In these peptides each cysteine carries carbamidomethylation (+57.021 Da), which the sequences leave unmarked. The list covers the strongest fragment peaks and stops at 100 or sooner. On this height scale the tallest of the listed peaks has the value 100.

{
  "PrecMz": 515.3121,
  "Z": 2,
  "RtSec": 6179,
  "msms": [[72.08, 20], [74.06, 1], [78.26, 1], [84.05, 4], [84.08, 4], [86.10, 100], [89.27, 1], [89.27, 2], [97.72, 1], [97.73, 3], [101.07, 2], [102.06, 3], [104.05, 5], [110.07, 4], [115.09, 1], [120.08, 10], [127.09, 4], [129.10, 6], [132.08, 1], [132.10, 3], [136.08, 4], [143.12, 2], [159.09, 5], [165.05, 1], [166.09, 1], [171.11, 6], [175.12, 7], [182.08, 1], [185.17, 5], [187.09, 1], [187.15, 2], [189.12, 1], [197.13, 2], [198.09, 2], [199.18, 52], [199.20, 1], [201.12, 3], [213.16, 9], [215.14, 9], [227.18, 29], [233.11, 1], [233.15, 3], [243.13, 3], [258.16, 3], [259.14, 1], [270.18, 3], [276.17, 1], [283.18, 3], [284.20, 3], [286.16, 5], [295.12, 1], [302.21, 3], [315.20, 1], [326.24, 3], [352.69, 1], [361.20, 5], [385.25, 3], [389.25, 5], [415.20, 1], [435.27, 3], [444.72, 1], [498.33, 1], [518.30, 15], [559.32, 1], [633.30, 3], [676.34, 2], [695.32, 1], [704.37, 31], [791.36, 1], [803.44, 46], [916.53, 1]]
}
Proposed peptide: LIVWELTR
Reliability: very strong, 99%
Modifications: none; Precursor error: +7.5 ppm; Intensity explained: 76%; Bond coverage: 7 of 7; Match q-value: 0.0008; Protein match: Small ribosomal subunit protein RACK1 (NEMVEDRAFT_v1g167953, A7S9A5); Protein positions: 40-47; Organism: Nematostella vectensis
Peak annotations: 72.08 (imm. V), 74.06 (imm. T), 84.05 (imm. E-H2O), 86.10 (imm. L/I), 102.06 (imm. E), 159.09 (imm. W), 175.12 (y1), 185.17 (IV-CO internal), 187.15 (LT-CO internal), 197.13 (LT-H2O internal), 199.18 (a2), 213.16 (IV internal), 215.14 (LT internal), 227.18 (b2), 243.13 (EL internal), 258.16 (VW-CO internal), 259.14 (y2-NH3), 276.17 (y2), 286.16 (VW internal), 326.24 (b3), 352.69 (y5(2+)), 389.25 (y3), 415.20 (VWE internal), 518.30 (y4), 704.37 (y5), 803.44 (y6), 916.53 (y7)

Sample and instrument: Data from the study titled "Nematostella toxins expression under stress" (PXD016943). The sample was taken from Nematostella vectensis. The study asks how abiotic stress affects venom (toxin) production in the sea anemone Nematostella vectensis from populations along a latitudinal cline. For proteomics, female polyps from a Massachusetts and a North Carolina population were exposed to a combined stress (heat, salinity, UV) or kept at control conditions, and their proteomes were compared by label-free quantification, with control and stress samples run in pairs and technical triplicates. Recorded for this sample: material: whole polyps (3 females pooled); strain: North Carolina population; treatment: control (20 °C, normal conditions). The digest was prepared with trypsin. Mass spectrometer: Q Exactive. Fragmentation method: HCD.